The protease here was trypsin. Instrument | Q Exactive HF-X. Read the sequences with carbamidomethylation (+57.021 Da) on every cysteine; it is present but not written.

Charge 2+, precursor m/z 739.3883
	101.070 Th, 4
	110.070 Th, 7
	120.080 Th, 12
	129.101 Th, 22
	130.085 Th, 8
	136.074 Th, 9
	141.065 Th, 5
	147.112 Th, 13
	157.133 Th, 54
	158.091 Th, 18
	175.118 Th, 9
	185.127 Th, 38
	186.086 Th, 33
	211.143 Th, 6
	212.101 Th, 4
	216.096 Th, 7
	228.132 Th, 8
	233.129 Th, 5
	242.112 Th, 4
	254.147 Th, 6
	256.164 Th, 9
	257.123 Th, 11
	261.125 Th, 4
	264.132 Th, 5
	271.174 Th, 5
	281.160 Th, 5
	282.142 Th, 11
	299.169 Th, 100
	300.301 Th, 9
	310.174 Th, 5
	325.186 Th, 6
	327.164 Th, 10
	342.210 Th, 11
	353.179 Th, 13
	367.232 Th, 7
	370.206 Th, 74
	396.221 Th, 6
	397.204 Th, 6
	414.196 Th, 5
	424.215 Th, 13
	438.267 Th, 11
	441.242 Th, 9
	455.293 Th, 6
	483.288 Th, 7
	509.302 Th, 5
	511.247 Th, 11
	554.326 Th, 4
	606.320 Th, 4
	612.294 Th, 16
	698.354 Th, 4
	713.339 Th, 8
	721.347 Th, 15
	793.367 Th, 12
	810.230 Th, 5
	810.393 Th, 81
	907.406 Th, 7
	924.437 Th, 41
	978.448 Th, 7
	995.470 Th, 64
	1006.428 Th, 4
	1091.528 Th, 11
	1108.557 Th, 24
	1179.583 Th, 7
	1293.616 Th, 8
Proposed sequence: AINALANPTTNSYK
Probability correct: 99%
Other possibilities: none found
Modifications: none
Molecular formula: C64H104N18O22
Calculated monoisotopic mass: 1476.7573 Da
Share of listed intensity explained: 80%
Residues the ladder does not order: A1-I2
Assigned peaks:
m/z 299.169: b3+
m/z 810.393: y7+
m/z 370.206: b4+
m/z 995.470: y9+
m/z 157.133: a2+
m/z 924.437: y8+
m/z 185.127: b2+
m/z 186.086: int(NA)
m/z 1108.557: y10+
m/z 129.101: y1-H2O+
m/z 158.091: int(NA-CO)
m/z 612.294: y5+
m/z 353.179: b4-NH3+
m/z 147.112: y1+
m/z 793.367: y7-NH3+
m/z 511.247: y4+
m/z 282.142: b3-NH3+
m/z 1091.528: y10-NH3+
m/z 342.210: a4+
m/z 136.074: imm(Y)
m/z 256.164: int(ALA)
m/z 713.339: y6+
m/z 228.132: int(IN)
m/z 130.085: y1-NH3+
m/z 978.448: y9-NH3+
m/z 483.288: b5+
m/z 907.406: y8-NH3+
m/z 216.096: int(TN)
m/z 1179.583: y11+
m/z 455.293: a5+
m/z 397.204: y3+
m/z 396.221: int(LANP)
m/z 414.196: int(NPTT)
m/z 310.174: y2+
m/z 271.174: a3+
m/z 281.160: b3-H2O+
m/z 554.326: b6+
m/z 212.101: int(NP)